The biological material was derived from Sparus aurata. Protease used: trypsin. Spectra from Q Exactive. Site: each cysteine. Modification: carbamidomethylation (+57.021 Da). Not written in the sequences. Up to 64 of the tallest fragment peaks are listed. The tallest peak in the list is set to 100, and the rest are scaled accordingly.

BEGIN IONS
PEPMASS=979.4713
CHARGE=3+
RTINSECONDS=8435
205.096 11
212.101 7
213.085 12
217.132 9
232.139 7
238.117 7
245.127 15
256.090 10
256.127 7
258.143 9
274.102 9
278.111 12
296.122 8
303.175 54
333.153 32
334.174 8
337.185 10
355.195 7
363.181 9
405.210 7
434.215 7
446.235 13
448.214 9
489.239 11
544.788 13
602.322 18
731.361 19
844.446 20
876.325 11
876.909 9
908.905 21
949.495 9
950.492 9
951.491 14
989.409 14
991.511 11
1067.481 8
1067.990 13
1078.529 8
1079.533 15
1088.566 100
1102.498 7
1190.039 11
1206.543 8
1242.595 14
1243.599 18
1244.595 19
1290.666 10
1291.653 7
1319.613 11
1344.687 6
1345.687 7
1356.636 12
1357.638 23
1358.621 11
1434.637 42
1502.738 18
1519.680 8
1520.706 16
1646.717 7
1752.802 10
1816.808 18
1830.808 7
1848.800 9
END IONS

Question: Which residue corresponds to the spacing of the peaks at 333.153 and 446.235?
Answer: Delta = 113.082; match: leucine or isoleucine (L/I) (residue mass 113.084).

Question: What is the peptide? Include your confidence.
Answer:
- GFQILSERDGSEDPDTTPFLEIADQR 0.99

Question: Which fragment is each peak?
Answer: 1088.566 (y9), 303.175 (y2), 1434.637 (b13), 333.153 (b3), 1357.638 (y24-H2O++), 908.905 (y16-NH3++), 844.446 (y7), 731.361 (y6), 602.322 (y5), 1502.738 (y13), 1816.808 (y16-NH3), 245.127 (internal PF), 446.235 (b4), 544.788 (y9++), 213.085 (internal DP), 489.239 (y4), 1319.613 (b12), 991.511 (y8), 205.096 (b2), 256.090 (internal GSE-H2O), 1290.666 (y11), 274.102 (internal GSE), 217.132 (internal PF-CO), 1848.800 (b17), 1646.717 (b15), 1830.808 (b17-H2O)